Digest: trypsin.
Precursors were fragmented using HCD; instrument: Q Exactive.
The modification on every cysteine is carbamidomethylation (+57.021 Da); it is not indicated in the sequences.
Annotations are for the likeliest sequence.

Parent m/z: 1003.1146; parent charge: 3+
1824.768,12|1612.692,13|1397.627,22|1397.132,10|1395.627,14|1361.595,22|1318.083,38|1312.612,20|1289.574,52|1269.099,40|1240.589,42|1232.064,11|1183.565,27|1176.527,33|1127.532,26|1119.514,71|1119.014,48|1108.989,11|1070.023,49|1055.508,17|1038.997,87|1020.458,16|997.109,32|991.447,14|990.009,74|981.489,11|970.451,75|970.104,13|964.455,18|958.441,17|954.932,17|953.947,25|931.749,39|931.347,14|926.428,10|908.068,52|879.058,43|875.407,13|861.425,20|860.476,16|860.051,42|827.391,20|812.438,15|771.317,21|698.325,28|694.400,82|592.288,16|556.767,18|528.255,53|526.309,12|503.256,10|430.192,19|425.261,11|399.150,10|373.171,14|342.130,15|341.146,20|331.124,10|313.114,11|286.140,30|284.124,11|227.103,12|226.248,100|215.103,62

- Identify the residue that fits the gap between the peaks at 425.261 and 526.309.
  Taking the difference yields 101.048, in agreement with threonine (T), residue mass 101.048.

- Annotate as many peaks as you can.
  m/z 425.261: y3
m/z 526.309: y4
m/z 694.400: y6
m/z 1055.508: y9
m/z 528.255: y9^2
m/z 556.767: y10^2
m/z 1183.565: y11
m/z 592.288: y11^2
m/z 698.325: y13^2
m/z 861.425: y16^2
m/z 1038.997: y19^2
m/z 1119.014: y20^2
m/z 1176.527: y21^2
m/z 1289.574: y23^2
m/z 1318.083: y24^2
m/z 1361.595: y25^2
m/z 908.068: y25^3
m/z 1397.132: y26^2
m/z 931.749: y26^3
m/z 215.103: b2
m/z 286.140: b3
m/z 373.171: b4
m/z 430.192: b5
m/z 771.317: b8
m/z 931.347: b9
m/z 1612.692: b15
m/z 1824.768: b17
m/z 860.476: y8-H3PO4
m/z 812.438: y16-H3PO4^2
m/z 990.009: y19-H3PO4^2
m/z 1070.023: y20-H3PO4^2
m/z 1127.532: y21-H3PO4^2
m/z 1240.589: y23-H3PO4^2
m/z 1269.099: y24-H3PO4^2
m/z 1312.612: y25-H3PO4^2
m/z 970.451: precursor-H3PO4^3
m/z 997.109: precursor-H2O^3
m/z 227.103: int. PE
m/z 284.124: int. GPE
m/z 331.124: int. DASG
m/z 341.146: int. PDAG
m/z 342.130: int. PED
m/z 399.150: int. GPED
m/z 1119.514: y20^2 iso1
m/z 1397.627: y26^2 iso1

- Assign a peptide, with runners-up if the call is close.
  VDASGPEDCPEEGRLPDAGPPS(ph)PATHLR
Confidence in the match: secure, 99%